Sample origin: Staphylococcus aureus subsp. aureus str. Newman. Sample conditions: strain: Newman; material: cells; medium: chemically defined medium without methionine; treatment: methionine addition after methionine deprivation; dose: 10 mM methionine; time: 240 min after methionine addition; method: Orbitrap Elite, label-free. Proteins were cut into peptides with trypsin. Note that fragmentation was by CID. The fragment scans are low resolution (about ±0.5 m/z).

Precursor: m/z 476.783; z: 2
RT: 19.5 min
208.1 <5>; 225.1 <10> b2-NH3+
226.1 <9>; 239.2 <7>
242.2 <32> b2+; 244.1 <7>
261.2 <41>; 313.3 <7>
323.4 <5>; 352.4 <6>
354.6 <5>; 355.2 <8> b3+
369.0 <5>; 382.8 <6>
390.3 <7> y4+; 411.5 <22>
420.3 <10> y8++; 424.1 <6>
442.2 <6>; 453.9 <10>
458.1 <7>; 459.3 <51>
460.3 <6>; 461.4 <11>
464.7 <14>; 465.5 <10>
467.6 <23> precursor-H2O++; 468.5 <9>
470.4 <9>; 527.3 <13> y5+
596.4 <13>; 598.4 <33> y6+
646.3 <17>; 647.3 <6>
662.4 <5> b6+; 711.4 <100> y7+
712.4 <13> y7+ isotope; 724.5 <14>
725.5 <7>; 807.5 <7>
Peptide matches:
- LQLAHVGSK, secure, 99%
Chemical formula: C42H73N13O12
Explained intensity: 44%
Bond coverage: 6 of 8
Protein match: Dihydrolipoyl dehydrogenase (lpdA, A0A0H3K8R2)
Location: 322-330
Taxon: Staphylococcus aureus
Precursor neutral mass: 951.551 Da